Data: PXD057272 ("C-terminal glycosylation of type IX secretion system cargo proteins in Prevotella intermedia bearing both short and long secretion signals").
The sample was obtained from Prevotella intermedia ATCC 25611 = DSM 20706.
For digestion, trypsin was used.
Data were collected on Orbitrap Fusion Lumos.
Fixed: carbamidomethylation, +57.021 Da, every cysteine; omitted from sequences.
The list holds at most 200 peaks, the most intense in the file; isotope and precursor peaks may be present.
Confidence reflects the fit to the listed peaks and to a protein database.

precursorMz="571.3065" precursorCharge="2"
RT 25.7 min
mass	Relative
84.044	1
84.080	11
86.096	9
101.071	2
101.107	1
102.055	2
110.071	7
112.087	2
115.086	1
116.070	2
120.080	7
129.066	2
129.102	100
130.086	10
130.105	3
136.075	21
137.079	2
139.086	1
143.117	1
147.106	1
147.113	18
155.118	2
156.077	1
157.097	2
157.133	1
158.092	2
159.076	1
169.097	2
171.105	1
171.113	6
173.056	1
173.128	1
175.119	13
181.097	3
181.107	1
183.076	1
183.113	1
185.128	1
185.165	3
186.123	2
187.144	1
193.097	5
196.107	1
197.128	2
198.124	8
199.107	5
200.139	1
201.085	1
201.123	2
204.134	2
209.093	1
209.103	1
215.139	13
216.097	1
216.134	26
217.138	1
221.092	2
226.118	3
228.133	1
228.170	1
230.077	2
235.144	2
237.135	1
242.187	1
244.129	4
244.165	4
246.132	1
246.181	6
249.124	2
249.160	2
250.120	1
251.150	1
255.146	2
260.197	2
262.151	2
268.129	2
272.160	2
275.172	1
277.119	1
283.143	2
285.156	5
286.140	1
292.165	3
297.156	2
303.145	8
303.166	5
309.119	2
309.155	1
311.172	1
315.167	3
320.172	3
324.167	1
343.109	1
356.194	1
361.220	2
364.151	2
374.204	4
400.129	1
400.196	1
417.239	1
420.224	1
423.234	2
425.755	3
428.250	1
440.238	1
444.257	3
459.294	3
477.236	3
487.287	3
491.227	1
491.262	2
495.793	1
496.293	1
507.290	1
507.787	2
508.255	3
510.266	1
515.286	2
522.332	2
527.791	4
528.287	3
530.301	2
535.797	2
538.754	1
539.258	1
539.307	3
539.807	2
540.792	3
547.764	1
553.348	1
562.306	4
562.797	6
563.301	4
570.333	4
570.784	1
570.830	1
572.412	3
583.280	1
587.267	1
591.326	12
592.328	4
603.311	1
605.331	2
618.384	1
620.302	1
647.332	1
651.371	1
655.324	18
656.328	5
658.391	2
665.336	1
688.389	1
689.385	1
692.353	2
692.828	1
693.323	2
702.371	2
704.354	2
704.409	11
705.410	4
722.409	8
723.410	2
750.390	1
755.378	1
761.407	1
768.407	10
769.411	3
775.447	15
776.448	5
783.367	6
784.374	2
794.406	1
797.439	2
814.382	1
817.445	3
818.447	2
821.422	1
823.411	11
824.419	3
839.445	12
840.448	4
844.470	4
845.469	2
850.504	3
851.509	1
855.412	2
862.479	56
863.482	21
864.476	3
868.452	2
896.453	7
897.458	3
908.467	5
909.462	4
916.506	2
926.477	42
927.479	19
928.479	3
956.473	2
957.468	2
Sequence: SKSAIFM[+15.9949]VSR - 0.99
Modified residues: oxidation on M7; Molecular formula: C49H84N14O15S; Monoisotopic mass: 1140.5961 Da; Precursor error: +2.0 ppm; Intensity explained: 47%; Backbone bonds with an ion: 9 of 9; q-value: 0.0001; Source protein: Succinate--CoA ligase [ADP-forming] subunit beta (sucC, A0A1P8JJ18); Location: 111-120; Organism: Prevotella intermedia; Residues the ladder does not order: none
Annotation: 175.119 = y1 +R, 262.151 = y2 +S, 361.220 = y3 +V, 508.255 = y4 +M[+15.9949], 655.324 = y5 +F, 768.407 = y6 +I, 839.445 = y7 +A, 420.224 = y7^2+, 926.477 = y8 +S, 527.791 = y9^2+ +K, 216.134 = b2 +SK, 303.166 = b3 +S, 374.204 = b4 +A, 487.287 = b5 +I, 158.092 = y1-NH3, 444.257 = y4-CH4SO, 491.227 = y4-NH3, 591.326 = y5-CH4SO, 704.409 = y6-CH4SO, 775.447 = y7-CH4SO, 862.479 = y8-CH4SO, 908.467 = y8-H2O, 495.793 = y9-CH4SO^2+, 198.124 = b2-H2O, 199.107 = b2-NH3, 285.156 = b3-H2O, 286.140 = b3-NH3, 356.194 = b4-H2O, 235.144 = b5-H2O^2+, 275.172 = a3, 459.294 = a5, 539.307 = precursor-CH4SO^2+, 562.306 = precursor-H2O^2+, 562.797 = precursor-NH3^2+, 272.160 = int. SAI, 84.080 = K-NH3 immonium, 86.096 = L/I immonium, 101.107 = K immonium, 112.087 = R-NH3 immonium, 120.080 = F immonium, 217.138 = b2 M+1, 496.293 = y9-CH4SO^2+ M+1, 539.807 = precursor-CH4SO^2+ M+1, 563.301 = precursor-NH3^2+ M+1, 592.328 = y5-CH4SO M+1, 656.328 = y5 M+1, 705.410 = y6-CH4SO M+1, 769.411 = y6 M+1, 776.448 = y7-CH4SO M+1, 840.448 = y7 M+1, 863.482 = y8-CH4SO M+1, 909.462 = y8-H2O M+1, 927.479 = y8 M+1, 928.479 = y8 M+2
Further peaks fit a co-eluting peptide: AGYKAEYLVK/2 at m/z 571.32, with 129.066 = b2, 147.113 = y1, 246.181 = y2, 491.262 = b5, 522.332 = y4, 620.302 = b6, 651.371 = y5, 722.409 = y6, 783.367 = b7, 850.504 = y7, 896.453 = b8